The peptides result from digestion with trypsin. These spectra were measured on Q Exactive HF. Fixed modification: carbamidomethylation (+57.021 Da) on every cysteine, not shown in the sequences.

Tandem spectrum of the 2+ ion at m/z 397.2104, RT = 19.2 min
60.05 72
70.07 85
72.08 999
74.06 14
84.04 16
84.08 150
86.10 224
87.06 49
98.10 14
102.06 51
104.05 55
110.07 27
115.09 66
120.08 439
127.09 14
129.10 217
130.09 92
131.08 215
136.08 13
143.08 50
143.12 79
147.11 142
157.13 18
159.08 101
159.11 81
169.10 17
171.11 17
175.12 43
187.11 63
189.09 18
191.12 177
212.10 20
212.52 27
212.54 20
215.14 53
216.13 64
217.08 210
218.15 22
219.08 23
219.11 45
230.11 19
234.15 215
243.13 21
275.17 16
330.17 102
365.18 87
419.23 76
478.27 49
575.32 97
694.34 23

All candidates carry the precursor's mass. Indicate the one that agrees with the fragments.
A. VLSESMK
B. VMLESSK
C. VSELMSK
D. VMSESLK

Pick C, VSELMSK. Matched b and y ions: 3 for A, 3 for B, 6 for C and 2 for D.

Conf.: 99%
Peak annotations:
147.11  y1
234.15  y2
365.18  y3
478.27  y4
694.34  y6
187.11  b2
129.10  y1-18
130.09  y1-17
216.13  y2-18
169.10  b2-18
159.11  a2
189.09  int SE-28
215.14  int EL-28
217.08  int SE
219.08  int MS
243.13  int EL
330.17  int SEL
60.05  immonium S
72.08  immonium V
84.04  immonium E-18
84.08  immonium K-17
86.10  immonium L/I
102.06  immonium E
104.05  immonium M